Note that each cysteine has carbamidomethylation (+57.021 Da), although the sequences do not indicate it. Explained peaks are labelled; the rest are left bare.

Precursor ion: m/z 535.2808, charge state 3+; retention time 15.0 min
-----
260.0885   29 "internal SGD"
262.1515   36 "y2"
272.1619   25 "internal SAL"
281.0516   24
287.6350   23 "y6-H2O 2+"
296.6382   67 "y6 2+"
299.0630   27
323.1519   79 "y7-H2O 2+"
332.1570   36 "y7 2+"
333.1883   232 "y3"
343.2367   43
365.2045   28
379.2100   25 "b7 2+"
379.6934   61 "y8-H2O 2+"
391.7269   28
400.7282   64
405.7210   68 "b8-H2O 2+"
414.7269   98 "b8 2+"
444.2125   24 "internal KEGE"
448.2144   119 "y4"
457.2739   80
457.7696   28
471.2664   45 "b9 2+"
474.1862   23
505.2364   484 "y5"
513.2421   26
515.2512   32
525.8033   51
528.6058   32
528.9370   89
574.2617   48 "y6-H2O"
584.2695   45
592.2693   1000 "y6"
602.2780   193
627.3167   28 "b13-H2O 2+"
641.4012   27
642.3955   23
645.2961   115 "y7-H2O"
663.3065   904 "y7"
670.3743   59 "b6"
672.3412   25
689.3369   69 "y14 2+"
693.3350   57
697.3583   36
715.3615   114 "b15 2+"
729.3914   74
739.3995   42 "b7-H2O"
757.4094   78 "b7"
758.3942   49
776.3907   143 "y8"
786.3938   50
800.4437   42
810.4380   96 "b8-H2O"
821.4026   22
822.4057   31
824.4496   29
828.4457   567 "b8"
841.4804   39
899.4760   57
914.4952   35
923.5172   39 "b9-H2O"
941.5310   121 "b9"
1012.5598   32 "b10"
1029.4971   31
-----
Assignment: LLKEGESALASGDASR - 0.99
Elemental formula: C66H114N20O26
Calculated mass: 1602.8213 Da
Matched intensity: 77%
Bonds covered: 11 of 15
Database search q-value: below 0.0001
Species: Myxococcus xanthus
Order not fixed by the main ion series: K3-E6

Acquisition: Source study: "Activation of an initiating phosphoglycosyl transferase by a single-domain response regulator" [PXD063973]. The sample originates from Myxococcus xanthus DK 1622. The sample: strain: DK1622 background; material: cells. Protease for the digest: trypsin. Instrument: Orbitrap Exploris 480, HCD.